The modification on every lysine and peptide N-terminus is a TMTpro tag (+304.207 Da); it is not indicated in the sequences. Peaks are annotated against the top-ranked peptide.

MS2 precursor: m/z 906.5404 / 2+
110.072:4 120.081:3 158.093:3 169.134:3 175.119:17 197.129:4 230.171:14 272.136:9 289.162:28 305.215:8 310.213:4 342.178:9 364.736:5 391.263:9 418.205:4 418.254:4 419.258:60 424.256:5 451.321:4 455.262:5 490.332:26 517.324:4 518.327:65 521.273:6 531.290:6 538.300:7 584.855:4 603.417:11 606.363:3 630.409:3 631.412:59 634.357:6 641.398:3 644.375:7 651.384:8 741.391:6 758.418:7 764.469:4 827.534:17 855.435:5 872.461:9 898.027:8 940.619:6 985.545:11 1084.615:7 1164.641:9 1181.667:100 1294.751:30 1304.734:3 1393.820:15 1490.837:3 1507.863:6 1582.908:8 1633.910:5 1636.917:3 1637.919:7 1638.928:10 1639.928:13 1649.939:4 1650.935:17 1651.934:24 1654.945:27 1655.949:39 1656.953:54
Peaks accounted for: {"y1 +R": 175.119, "y2 +N": 289.162, "y3 +E": 418.205, "y4 +L": 531.290, "y5 +L": 644.375, "y6 +N": 758.418, "y7 +N": 872.461, "y8 +L": 985.545, "y9 +V": 1084.615, "y10 +P": 1181.667, "y11 +L": 1294.751, "y12 +V": 1393.820, "b1 +N": 419.258, "b2 +V": 518.327, "b3 +L": 631.412, "b5 +PV": 827.534, "b6 +L": 940.619, "y1-NH3": 158.093, "y2-NH3": 272.136, "y6-NH3": 741.391, "y7-NH3": 855.435, "y10-NH3": 1164.641, "a1": 391.263, "a2": 490.332, "a3": 603.417, "parent-NH3++": 898.027, "int PV-CO": 169.134, "int PV": 197.129, "int VLP": 310.213, "int LNN": 342.178, "int PVLN": 424.256, "int LNNL": 455.262, "int PVLNN": 538.300, "int PVLNNL": 651.384, "tag ion": 305.215}
Ranking:
* NVLPVLNNLLENR	99%
Modifications: only the fixed ones
Calculated mass: 1811.0590 Da
Precursor error: +4.0 ppm
Cleavages seen: 12 of 12
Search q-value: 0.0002
Protein match: von Willebrand factor A domain-containing protein 8 (Vwa8, Q8CC88)
Protein positions: 183-195
Protein's organism: Mus musculus
Measured neutral mass: 1811.066 Da
Order taken from the database: none

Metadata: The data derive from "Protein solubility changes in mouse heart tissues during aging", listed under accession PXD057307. The sample was sourced from Mus musculus. Experimental condition: material: heart tissue; fraction: 40. Protein digestion was performed with trypsin. Data were collected with HCD fragmentation on Q Exactive HF.